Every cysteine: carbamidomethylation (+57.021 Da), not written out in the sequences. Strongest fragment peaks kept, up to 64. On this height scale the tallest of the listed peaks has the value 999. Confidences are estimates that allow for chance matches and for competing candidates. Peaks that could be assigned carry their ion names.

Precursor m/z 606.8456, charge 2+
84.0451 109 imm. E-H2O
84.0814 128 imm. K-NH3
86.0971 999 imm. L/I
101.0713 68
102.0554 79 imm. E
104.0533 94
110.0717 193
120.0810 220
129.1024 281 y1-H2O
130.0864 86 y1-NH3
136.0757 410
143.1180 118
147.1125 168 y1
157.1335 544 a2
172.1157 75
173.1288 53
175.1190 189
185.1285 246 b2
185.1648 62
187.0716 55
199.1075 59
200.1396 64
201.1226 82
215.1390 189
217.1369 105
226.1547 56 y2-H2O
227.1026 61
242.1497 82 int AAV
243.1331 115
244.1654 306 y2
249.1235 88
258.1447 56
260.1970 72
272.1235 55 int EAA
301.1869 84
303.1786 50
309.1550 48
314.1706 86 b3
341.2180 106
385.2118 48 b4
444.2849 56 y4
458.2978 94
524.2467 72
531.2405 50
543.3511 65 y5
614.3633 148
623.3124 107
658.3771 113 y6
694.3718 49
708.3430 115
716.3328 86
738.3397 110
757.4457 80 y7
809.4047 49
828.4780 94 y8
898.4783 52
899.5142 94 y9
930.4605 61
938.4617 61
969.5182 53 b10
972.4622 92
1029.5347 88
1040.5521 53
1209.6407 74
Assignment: AIEAAVDVSLPK
Certainty: firm, 99%
Modified residues: none | Elemental formula: C54H93N13O18 | Precursor error: +0.4 ppm | Bonds covered: 9 of 11 | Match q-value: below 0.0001 | Measured neutral mass: 1211.677 Da | Order taken from the database: A1-I2, S9-L10
Probable second peptide in the scan: EFSIDVGYER (2+, m/z 607.79): y1 175.1190, y4 524.2467, y5 623.3124, y6 738.3397, y8 938.4617

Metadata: The sample is from Ovis aries. Sample conditions: material: primary lymphatic muscle cells (cultured); medium: DMEM high glucose with 10% fetal bovine serum; pooling: cells pooled from three sheep by leg of origin. The peptides result from digestion with trypsin. Tandem mass spectra were obtained on Q Exactive.